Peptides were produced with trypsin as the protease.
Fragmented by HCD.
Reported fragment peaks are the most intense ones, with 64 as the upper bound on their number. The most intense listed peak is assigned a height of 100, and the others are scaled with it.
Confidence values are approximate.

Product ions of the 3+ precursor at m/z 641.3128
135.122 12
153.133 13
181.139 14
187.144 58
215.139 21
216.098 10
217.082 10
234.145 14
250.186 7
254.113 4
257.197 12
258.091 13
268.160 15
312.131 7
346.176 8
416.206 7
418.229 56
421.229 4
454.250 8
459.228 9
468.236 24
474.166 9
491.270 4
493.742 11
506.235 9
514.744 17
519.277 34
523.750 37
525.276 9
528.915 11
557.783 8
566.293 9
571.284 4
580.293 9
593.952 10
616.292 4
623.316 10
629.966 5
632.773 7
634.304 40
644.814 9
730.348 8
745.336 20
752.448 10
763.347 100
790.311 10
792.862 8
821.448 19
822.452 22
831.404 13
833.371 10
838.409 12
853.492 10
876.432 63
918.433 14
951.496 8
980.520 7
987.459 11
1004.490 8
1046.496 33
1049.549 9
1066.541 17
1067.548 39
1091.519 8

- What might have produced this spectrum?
  KKPC[+57.0215]SETSQIEDTPSSK
Posterior probability: 99%
Other contenders: n/a

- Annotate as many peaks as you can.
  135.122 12 n/a
153.133 13 n/a
181.139 14 n/a
187.144 58 n/a
215.139 21 n/a
216.098 10 internal-SQ
217.082 10 internal-SE
234.145 14 y2
250.186 7 n/a
254.113 4 n/a
257.197 12 b2
258.091 13 internal-PC[+57.0215]
268.160 15 n/a
312.131 7 n/a
346.176 8 n/a
416.206 7 b7(2+)
418.229 56 y4
421.229 4 n/a
454.250 8 n/a
459.228 9 n/a
468.236 24 n/a
474.166 9 internal-PC[+57.0215]SE
491.270 4 n/a
493.742 11 y9-H2O(2+)
506.235 9 n/a
514.744 17 b9-H2O(2+)
519.277 34 y5
523.750 37 b9(2+)
525.276 9 n/a
528.915 11 n/a
557.783 8 n/a
566.293 9 n/a
571.284 4 b10-H2O(2+)
580.293 9 b10(2+)
593.952 10 n/a
616.292 4 y6-H2O
623.316 10 n/a
629.966 5 n/a
632.773 7 n/a
634.304 40 y6
644.814 9 b11(2+)
730.348 8 n/a
745.336 20 y7-H2O
752.448 10 n/a
763.347 100 y7
790.311 10 n/a
792.862 8 b14-NH3(2+)
821.448 19 n/a
822.452 22 n/a
831.404 13 b7
833.371 10 y15(2+)
838.409 12 n/a
853.492 10 n/a
876.432 63 y8
918.433 14 b8
951.496 8 n/a
980.520 7 n/a
987.459 11 y9-NH3
1004.490 8 y9
1046.496 33 b9
1049.549 9 n/a
1066.541 17 n/a
1067.548 39 n/a
1091.519 8 y10